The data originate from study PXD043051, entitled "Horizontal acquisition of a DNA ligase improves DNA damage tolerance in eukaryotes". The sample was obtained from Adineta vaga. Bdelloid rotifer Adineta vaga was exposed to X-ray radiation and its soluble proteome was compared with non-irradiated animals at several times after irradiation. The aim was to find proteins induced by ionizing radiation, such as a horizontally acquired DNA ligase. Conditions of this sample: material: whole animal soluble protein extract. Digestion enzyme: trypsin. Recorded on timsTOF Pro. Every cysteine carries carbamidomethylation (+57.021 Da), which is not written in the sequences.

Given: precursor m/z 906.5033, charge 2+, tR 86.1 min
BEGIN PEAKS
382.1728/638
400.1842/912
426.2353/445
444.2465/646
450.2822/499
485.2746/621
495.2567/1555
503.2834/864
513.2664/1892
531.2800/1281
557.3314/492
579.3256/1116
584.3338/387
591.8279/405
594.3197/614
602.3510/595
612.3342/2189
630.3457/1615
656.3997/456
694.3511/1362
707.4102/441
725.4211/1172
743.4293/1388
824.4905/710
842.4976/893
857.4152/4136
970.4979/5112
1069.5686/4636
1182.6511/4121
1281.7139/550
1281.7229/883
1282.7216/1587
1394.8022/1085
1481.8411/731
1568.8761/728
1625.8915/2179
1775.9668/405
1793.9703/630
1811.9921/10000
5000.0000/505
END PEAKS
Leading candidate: SVGSSLVLVLYDEFKR (99%)
Theoretical neutral mass: 1810.9829 Da; Error: +5.0 ppm; Share of listed intensity explained: 84%; Precursor neutral mass: 1810.992 Da
Interpreted peaks:
BEGIN PEAKS
382.1728/638 <?>
400.1842/912 <b5-H2O>
426.2353/445 <?>
444.2465/646 <?>
450.2822/499 <y3>
485.2746/621 <?>
495.2567/1555 <?>
503.2834/864 <a6>
513.2664/1892 <b6-H2O>
531.2800/1281 <b6>
557.3314/492 <?>
579.3256/1116 <y4>
584.3338/387 <?>
591.8279/405 <y9^2>
594.3197/614 <?>
602.3510/595 <a7>
612.3342/2189 <b7-H2O>
630.3457/1615 <b7>
656.3997/456 <?>
694.3511/1362 <y5>
707.4102/441 <?>
725.4211/1172 <b8-H2O>
743.4293/1388 <b8>
824.4905/710 <b9-H2O>
842.4976/893 <b9>
857.4152/4136 <y6>
970.4979/5112 <y7>
1069.5686/4636 <y8>
1182.6511/4121 <y9>
1281.7139/550 <?>
1281.7229/883 <y10>
1282.7216/1587 <?>
1394.8022/1085 <y11>
1481.8411/731 <y12>
1568.8761/728 <y13>
1625.8915/2179 <y14>
1775.9668/405 <?>
1793.9703/630 <?>
1811.9921/10000 <precursor>
5000.0000/505 <?>
END PEAKS